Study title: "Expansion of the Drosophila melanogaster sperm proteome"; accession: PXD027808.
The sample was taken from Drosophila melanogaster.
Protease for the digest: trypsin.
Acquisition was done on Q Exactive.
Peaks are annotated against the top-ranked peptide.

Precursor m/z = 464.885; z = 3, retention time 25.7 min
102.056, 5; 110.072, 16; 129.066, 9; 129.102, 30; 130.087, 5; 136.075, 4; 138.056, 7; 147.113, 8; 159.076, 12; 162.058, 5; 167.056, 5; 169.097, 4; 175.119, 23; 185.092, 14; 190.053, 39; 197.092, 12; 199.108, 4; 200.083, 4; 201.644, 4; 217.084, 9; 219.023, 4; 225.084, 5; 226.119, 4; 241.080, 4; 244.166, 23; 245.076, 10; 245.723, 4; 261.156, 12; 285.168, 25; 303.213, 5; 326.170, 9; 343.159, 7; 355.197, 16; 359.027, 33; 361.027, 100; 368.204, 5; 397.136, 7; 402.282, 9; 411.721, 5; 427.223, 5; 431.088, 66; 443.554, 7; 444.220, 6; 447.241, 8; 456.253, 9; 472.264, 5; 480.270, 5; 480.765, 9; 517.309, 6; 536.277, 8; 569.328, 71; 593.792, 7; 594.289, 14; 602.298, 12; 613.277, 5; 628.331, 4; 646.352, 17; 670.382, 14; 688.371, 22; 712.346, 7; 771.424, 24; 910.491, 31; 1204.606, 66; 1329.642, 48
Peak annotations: 175.119 y1 +R, 303.213 y2 +K, 402.282 y3 +V, 201.644 y3^2+, 517.309 y4 +D, 646.352 y5 +E, 480.270 y8^2+ +ANK, 602.298 y10^2+ +DE, 190.053 b1 +(ac)-M(ox), 628.331 y5-H2O, 536.277 y9-NH3^2+, 593.792 y10-NH3^2+, 241.080 b2-CH4SO, 162.058 a1, 443.554 prec-CH4SO^3+, 102.056 imm E
Call: (ac)-M(ox)DEANKEDVKR
Reliability: 90%
Close rivals: nothing close
Elemental formula: C55H93N17O23S
Calculated mass: 1391.6351 Da
Explained intensity: 17%
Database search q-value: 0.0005
Neutral mass: 1391.633 Da